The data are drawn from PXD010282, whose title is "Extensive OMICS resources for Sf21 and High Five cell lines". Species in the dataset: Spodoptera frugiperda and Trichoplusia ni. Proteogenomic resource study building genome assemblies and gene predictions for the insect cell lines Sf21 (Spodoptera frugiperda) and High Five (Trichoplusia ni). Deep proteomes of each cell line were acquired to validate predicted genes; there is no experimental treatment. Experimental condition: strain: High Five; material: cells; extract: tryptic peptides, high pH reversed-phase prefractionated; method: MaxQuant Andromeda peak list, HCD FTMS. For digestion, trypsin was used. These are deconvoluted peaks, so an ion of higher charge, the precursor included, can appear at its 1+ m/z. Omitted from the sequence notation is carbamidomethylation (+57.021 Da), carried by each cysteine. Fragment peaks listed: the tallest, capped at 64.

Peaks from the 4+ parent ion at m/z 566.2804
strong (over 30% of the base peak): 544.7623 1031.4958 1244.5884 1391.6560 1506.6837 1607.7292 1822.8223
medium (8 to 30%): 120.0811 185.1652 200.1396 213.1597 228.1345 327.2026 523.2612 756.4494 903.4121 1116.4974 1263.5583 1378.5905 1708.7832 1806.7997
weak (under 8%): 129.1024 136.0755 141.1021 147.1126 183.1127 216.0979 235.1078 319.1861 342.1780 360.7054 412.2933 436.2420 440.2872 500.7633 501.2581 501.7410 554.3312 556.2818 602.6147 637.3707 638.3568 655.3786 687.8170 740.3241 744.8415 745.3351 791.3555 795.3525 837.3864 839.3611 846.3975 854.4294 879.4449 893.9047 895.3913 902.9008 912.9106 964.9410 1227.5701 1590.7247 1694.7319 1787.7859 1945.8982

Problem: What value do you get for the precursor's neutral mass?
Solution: Evaluating 4 × (m/z − 1.00728) gives 2261.092 Da.

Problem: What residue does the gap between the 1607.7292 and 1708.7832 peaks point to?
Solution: The residue mass of threonine (T) is 101.0477, which matches the gap of 101.0540.

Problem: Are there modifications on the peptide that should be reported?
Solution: No, nothing to report.

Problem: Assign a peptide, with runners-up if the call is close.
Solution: VLNINTTDFDEEDRAPERK
Confidence: confident

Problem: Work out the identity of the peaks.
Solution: 1244.5884 y10, 1607.7292 y13, 1822.8223 y15, 1708.7832 y14, 185.1652 a2, 327.2026 b3, 200.1396 internal-LN-CO, 228.1345 internal-LN, 120.0811 Imm-F, 213.1597 b2, 756.4494 y6, 745.3351 y12-NH3++, 744.8415 y12-H2O++, 1227.5701 y10-NH3, 500.7633 y8++, 436.2420 y7++, 556.2818 y9-H2O++, 554.3312 b5, 440.2872 b4, 147.1126 y1, 216.0979 internal-NT, 638.3568 b6-NH3, 412.2933 a4, 637.3707 b6-H2O, 129.1024 y1-H2O, 655.3786 b6, 854.4294 b8-NH3, 687.8170 y11-NH3++, 342.1780 internal-NIN

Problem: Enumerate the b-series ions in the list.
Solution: b2, b3, b4, b5 and b6.

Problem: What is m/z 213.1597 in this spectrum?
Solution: The ion observed at m/z 213.1597 is b2. It represents the first 2 residues (VL), charge 1+.

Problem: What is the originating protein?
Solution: non-specific serine/threonine protein kinase (LOC113494260, A0A7E5VJ51, Trichoplusia ni), residues 387 to 405.

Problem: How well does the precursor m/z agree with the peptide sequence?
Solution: Referenced to the computed m/z of 566.2804, the error is 0.0 ppm.